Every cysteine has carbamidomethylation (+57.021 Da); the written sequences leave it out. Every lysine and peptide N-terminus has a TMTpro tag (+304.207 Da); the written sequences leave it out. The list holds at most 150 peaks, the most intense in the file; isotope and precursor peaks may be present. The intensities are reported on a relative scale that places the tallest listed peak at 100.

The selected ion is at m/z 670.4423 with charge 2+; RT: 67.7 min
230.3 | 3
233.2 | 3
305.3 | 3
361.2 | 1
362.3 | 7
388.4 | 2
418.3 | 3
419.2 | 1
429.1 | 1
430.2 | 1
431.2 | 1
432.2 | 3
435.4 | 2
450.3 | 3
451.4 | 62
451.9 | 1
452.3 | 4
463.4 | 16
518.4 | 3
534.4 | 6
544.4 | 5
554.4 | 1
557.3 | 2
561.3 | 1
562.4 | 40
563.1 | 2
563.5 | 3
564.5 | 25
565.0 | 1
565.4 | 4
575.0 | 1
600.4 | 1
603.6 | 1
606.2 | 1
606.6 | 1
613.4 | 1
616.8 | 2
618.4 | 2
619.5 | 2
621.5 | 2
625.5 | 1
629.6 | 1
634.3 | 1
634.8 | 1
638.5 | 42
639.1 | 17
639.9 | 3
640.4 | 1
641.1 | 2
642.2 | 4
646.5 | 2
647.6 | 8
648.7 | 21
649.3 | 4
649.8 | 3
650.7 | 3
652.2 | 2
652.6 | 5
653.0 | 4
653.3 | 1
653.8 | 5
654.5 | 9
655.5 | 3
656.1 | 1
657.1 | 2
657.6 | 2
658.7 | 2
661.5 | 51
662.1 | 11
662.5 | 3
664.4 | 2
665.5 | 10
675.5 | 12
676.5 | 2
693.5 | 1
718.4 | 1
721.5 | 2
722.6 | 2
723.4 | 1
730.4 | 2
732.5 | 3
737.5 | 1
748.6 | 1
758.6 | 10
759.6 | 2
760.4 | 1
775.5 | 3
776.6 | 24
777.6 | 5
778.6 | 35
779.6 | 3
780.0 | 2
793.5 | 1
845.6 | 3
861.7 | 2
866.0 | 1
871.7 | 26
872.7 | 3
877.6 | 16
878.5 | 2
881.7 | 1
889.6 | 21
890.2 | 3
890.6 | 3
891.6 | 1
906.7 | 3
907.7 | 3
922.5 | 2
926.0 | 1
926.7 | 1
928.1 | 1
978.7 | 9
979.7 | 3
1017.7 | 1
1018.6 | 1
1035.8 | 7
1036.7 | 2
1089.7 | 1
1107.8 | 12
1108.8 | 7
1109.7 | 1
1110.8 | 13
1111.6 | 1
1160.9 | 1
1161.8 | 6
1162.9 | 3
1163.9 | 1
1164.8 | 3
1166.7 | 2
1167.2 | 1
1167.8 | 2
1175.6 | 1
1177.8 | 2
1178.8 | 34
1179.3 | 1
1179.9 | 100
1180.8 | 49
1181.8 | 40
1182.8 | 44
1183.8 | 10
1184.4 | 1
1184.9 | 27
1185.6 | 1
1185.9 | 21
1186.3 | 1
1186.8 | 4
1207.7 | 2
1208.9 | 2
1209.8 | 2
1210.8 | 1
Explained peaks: 451.4 is y1+ +K, 564.5 is y2+ +I, 665.5 is y3+ +T, 778.6 is y4+ +L, 877.6 is y5+ +V, 978.7 is y6+ +T, 362.3 is b1+ +G, 463.4 is b2+ +T, 562.4 is b3+ +V, 675.5 is b4+ +L, 776.6 is b5+ +T, 889.6 is b6+ +I, 544.4 is b3-H2O+, 758.6 is b5-H2O+, 871.7 is b6-H2O+, 534.4 is a3+, 647.6 is y3-H2O+ or a4+, 661.5 is prec-H2O++, 676.5 is b4+ isotope, 759.6 is b5-H2O+ isotope, 777.6 is b5+ isotope, 779.6 is y4+ isotope, 872.7 is b6-H2O+ isotope, 878.5 is y5+ isotope, 979.7 is y6+ isotope
ID: GTVLTIK [98%]
Intensity explained: 37%; Bond coverage: 6 of 6; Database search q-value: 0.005; Species: Homo sapiens; Observed mass: 1338.870 Da

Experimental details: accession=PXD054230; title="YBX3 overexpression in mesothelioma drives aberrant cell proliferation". Organism(s): Homo sapiens. The sample: material: cultured cells; extract: OOPS interface (RNA-bound proteins); mixed conditions: mesothelioma patient-derived cell lines 7T, 8T, 13T and healthy primary control cells. Proteins were subjected to digestion with trypsin. Fragmentation by CID; spectra measured on Orbitrap Fusion Lumos. Fragment tolerance: 0.5 m/z.